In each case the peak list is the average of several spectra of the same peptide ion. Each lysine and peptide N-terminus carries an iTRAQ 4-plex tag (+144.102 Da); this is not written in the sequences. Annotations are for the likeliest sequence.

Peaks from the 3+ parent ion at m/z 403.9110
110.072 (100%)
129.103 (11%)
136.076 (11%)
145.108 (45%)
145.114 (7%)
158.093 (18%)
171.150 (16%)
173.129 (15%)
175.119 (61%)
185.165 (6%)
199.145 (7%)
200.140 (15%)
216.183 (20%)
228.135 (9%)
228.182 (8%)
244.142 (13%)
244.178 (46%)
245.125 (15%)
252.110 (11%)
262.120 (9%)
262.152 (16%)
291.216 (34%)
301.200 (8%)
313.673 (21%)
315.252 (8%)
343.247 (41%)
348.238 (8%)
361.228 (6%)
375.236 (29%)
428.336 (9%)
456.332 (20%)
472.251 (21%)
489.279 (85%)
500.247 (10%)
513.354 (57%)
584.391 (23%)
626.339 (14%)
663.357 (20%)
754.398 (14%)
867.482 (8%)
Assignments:
- imm. H, 110.07
- y4, 489.28
- y1, 175.12
- b4, 513.35
- b1, 244.18
- tag ion, 145.11
- b2, 343.25
- y3, 375.24
- b5, 584.39
- y4-NH3, 472.25
- y5(2+), 313.67
- b3, 456.33
- a1, 216.18
- y1-NH3, 158.09
- y2, 262.15
- y2-NH3, 245.13
- internal NL-CO, 200.14
- y5, 626.34
- y7, 754.40
- y2-H2O, 244.14
- internal HN, 252.11
- internal NL, 228.14
- a3, 428.34
- y8, 867.48
- a2, 315.25
- b6(2+), 361.23
First choice: VVLGAHNLSR (confidence 99%)
Monoisotopic mass: 1208.7111 Da
Explained intensity: 81%

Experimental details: Derived from Plasmodium falciparum. Fragmented using HCD.